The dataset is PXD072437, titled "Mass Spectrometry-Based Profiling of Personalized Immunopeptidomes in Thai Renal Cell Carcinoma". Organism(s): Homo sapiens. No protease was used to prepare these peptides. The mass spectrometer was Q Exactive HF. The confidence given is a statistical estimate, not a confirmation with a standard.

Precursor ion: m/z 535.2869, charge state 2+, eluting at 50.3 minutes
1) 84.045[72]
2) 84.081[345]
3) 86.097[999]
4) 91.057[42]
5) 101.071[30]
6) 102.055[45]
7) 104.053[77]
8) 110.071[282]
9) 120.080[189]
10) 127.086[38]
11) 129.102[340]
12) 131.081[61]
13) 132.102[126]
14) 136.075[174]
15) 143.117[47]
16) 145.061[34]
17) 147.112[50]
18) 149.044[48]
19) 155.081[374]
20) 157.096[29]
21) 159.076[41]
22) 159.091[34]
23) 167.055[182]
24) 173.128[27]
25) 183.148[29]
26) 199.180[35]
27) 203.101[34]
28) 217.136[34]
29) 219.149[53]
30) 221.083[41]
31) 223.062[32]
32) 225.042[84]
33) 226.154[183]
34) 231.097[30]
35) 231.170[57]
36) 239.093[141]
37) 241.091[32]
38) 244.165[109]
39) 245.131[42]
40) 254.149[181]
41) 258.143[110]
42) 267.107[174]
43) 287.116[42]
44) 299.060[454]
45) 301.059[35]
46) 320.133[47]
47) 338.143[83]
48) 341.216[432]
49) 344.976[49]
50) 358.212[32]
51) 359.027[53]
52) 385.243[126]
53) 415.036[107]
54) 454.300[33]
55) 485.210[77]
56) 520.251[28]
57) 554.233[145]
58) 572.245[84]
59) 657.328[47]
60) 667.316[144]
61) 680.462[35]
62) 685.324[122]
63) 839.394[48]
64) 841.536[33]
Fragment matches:
  86.097 immonium L/I
  110.071 immonium H
  120.080 immonium F
  254.149 PGV internal
  267.107 b2
  554.233 b5-H2O
  667.316 b6-H2O
  132.102 y1
  385.243 y4
  685.324 b6
  572.245 b5
  338.143 b3
  485.210 b4
  84.045 immonium E-H2O
  231.170 y2
  839.394 b8
  657.328 a6
  320.133 b3-H2O
  102.055 immonium E
Peptide call: HEAFSIPGVL
Match probability: 99%
Competing matches: none
Modifications: none
Formula: C50H76N12O14
Precursor error: -1.1 ppm
Share of listed intensity explained: 42%
Bonds covered: 7 of 9
Source protein: F-box only protein 38 (FBXO38, Q6PIJ6)
Residues: 123-132